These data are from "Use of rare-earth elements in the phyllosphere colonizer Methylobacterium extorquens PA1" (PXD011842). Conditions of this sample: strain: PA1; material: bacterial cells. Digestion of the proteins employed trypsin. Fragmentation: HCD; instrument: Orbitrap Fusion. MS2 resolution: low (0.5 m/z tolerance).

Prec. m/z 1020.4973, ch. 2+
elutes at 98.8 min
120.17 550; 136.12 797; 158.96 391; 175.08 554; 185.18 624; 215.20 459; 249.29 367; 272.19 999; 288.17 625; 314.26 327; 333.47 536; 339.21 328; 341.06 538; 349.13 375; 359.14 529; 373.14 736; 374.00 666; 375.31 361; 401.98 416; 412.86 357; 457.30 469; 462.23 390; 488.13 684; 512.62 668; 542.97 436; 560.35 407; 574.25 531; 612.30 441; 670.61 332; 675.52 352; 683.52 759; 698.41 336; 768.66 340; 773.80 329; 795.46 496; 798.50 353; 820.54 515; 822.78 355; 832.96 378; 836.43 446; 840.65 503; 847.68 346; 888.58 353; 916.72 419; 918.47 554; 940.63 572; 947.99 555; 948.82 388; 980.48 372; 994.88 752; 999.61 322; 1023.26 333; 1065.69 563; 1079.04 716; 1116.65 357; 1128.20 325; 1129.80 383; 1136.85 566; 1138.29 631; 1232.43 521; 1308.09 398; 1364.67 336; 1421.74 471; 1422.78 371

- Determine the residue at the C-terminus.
  Arginine, written R.

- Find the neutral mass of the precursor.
  The m/z less the proton mass (1.00728), all multiplied by 2, is 2038.980 Da.

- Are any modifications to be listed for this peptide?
  No.

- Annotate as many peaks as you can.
  175.08: y1
333.47: y3
462.23: y4
675.52: y6
918.47: y8
1065.69: y9
1136.85: y10
1364.67: y12
1421.74: y13
1422.78: y13 iso1

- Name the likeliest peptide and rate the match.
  {"FSAAEIGLDAFGWNVESAR": "confident"}

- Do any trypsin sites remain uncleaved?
  Zero.

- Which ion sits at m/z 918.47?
  The signal at m/z 918.47 corresponds to y8, namely the last 8 residues (GWNVESAR), charge 1+.